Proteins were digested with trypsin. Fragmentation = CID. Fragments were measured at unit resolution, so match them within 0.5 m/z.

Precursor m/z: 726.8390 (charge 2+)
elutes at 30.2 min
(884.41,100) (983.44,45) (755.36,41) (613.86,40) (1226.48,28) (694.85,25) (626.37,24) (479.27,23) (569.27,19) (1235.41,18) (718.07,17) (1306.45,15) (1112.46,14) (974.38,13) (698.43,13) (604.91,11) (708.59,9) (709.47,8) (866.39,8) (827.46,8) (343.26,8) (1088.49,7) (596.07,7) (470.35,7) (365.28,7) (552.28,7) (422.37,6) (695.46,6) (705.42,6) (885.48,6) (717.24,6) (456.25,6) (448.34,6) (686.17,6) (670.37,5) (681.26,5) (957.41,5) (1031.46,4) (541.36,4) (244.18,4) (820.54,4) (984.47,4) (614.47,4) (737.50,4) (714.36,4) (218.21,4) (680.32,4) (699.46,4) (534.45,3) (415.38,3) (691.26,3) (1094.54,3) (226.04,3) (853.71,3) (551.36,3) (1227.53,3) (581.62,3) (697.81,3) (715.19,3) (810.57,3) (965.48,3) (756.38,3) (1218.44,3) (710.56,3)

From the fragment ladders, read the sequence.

Taking the precursor at m/z 726.8390 with its charge of 2+, we get a neutral mass of 1451.663 Da.

y ladder, read from the C-terminal end, beginning with water plus a proton (19.018):
y2 218.21: +199.19 = a gap that may be A + K/Q (this step gives no order)
y3 365.28: +147.07 = perhaps F, or M(+15.99)
y4 422.37: +57.09 = G
y5 479.27: +56.90 = G
y6 626.37: +147.10 = perhaps F, or M(+15.99)
y7 755.36: +128.99 = E
y8 884.41: +129.05 = E
y9 983.44: +99.03 = V
y10 1112.46: +129.02 = E
y11 1226.48: +114.02 = N
Gap from the last y ion to MH+: 226.19 = a gap that may be E + P, or L/I + L/I (this step gives no order)

b series, N-terminal residue first, counted from a proton (1.007):
b(n) 470.35: +469.34 = residues not identified by this step
b(n) 569.27: +98.92 = V
b(n) 698.43: +129.16 = E
b(n) 827.46: +129.03 = E
b(n) 974.38: +146.92 = perhaps F, or M(+15.99)
b(n) 1031.46: +57.08 = G
b(n) 1088.49: +57.03 = G
b(n) 1235.41: +146.92 = perhaps F, or M(+15.99)
b(n) 1306.45: +71.04 = A
From the last b ion up to MH+ less water: 128.21 = K/Q

These singly charged ions give only part of the sequence: [226.19 Da]NEVEE[146.92 Da]GG[146.92 Da]A(K/Q).

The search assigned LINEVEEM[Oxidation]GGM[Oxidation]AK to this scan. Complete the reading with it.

The gap of 226.19 is LI, calculated 226.168.
The gap of 146.92 is M[Oxidation], calculated 147.035.
The gap of 146.92 is M[Oxidation], calculated 147.035.
The whole peptide comes to 1451.664 Da, against 1451.663 measured.

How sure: 99%
Peak labels: 218.21 = y2 | 365.28 = y3 | 422.37 = y4 | 479.27 = y5 | 626.37 = y6 | 755.36 = y7 | 884.41 = y8 | 983.44 = y9 | 1112.46 = y10 | 1226.48 = y11 | 613.86 = y11(2+) | 470.35 = b4 | 569.27 = b5 | 698.43 = b6 | 827.46 = b7 | 974.38 = b8 | 1031.46 = b9 | 1088.49 = b10 | 1235.41 = b11 | 1306.45 = b12 | 866.39 = y8-H2O | 965.48 = y9-H2O | 1094.54 = y10-H2O | 604.91 = y11-H2O(2+) | 551.36 = b5-H2O | 552.28 = b5-NH3 | 680.32 = b6-H2O | 957.41 = b8-NH3 | 1218.44 = b11-NH3 | 541.36 = a5 | 718.07 = p-H2O(2+) | 699.46 = b6 isotope | 756.38 = y7 isotope | 885.48 = y8 isotope | 984.47 = y9 isotope | 1227.53 = y11 isotope